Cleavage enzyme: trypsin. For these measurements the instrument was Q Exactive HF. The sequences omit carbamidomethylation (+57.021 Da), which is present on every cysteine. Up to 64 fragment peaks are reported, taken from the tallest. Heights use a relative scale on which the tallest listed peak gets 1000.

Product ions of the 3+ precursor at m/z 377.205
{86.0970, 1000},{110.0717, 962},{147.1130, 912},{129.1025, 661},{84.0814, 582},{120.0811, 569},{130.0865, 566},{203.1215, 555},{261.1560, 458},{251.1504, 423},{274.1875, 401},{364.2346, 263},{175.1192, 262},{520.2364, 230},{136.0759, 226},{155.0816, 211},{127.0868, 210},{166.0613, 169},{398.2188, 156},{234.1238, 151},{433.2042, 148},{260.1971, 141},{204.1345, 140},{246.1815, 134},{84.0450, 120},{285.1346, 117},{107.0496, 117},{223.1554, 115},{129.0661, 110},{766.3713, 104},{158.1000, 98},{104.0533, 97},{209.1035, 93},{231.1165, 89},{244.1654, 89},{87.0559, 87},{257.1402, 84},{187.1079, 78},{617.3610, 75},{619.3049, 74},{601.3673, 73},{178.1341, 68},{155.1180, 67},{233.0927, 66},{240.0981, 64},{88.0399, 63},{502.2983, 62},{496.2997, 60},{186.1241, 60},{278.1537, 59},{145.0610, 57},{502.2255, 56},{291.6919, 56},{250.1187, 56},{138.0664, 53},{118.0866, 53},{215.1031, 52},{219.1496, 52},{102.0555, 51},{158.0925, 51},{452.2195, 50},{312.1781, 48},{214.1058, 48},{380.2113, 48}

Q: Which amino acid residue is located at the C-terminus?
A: Lysine (K).

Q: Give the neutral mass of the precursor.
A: 1128.593 Da. Working: subtract the proton mass 1.00728 from the m/z, then multiply by 3.

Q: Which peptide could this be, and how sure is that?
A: ILHFVSGDGGK [near certain]

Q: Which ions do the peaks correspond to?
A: y1 (147.1130), y2 (204.1345), y3 (261.1560), y5 (433.2042), y6 (520.2364), y7 (619.3049), y8 (766.3713), y9++ (452.2195), b3 (364.2346), y1-H2O (129.1025), y1-NH3 (130.0865), y2-H2O (186.1241), y2-NH3 (187.1079), y6-H2O (502.2255), internal-SG (145.0610), internal-LH-CO (223.1554), internal-LH (251.1504), internal-HF-CO (257.1402), internal-HF (285.1346), internal-LHF (398.2188), imm K-NH3 (84.0814), imm L/I (86.0970), imm D (88.0399), imm H (110.0717), imm F (120.0811)

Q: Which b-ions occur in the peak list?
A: b3.

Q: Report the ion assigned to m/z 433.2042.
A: Identity of m/z 433.2042: y5 - the last 5 residues (GDGGK), charge 1+.

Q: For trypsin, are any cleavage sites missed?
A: Missed cleavages: none.

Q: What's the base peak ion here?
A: Peak at m/z 86.0970, assigned imm L/I: the immonium ion of leucine or isoleucine.